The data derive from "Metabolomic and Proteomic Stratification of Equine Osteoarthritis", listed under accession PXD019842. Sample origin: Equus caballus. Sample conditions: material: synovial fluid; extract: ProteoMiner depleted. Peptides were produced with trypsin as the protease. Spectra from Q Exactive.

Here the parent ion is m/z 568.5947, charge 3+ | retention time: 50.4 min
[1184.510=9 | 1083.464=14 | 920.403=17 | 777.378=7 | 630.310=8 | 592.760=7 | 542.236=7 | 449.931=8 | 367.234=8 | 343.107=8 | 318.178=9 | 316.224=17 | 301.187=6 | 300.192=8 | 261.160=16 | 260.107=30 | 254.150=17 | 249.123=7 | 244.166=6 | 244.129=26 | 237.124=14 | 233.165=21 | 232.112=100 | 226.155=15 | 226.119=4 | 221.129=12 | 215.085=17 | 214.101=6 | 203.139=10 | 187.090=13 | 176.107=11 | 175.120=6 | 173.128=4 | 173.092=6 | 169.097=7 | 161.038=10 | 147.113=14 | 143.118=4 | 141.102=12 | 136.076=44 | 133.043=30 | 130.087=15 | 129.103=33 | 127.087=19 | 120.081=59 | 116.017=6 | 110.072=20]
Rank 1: C(+57.02)VLFTYGGC(+57.02)RGN(+0.98)GNK - 90%
Modifications: carbamidomethylation on C1, carbamidomethylation on C9 and deamidation on N12; Molecular formula: C71H110N22O23S2; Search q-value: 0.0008
Fragment assignments:
[1184.510=9 y11 | 1083.464=14 y10 | 920.403=17 y9 | 777.378=7 unknown | 630.310=8 unknown | 592.760=7 y11²⁺ | 542.236=7 y10²⁺ | 449.931=8 unknown | 367.234=8 unknown | 343.107=8 unknown | 318.178=9 y3 | 316.224=17 unknown | 301.187=6 unknown | 300.192=8 unknown | 261.160=16 int. LF | 260.107=30 b2 | 254.150=17 unknown | 249.123=7 int. FT | 244.166=6 unknown | 244.129=26 y2-NH3 | 237.124=14 unknown | 233.165=21 int. LF-CO | 232.112=100 a2 | 226.155=15 unknown | 226.119=4 unknown | 221.129=12 int. FT-CO | 215.085=17 unknown | 214.101=6 unknown | 203.139=10 unknown | 187.090=13 unknown | 176.107=11 unknown | 175.120=6 unknown | 173.128=4 unknown | 173.092=6 unknown | 169.097=7 unknown | 161.038=10 unknown | 147.113=14 y1 | 143.118=4 unknown | 141.102=12 unknown | 136.076=44 immonium Y | 133.043=30 a1 | 130.087=15 y1-NH3 | 129.103=33 y1-H2O | 127.087=19 unknown | 120.081=59 immonium F | 116.017=6 unknown | 110.072=20 unknown]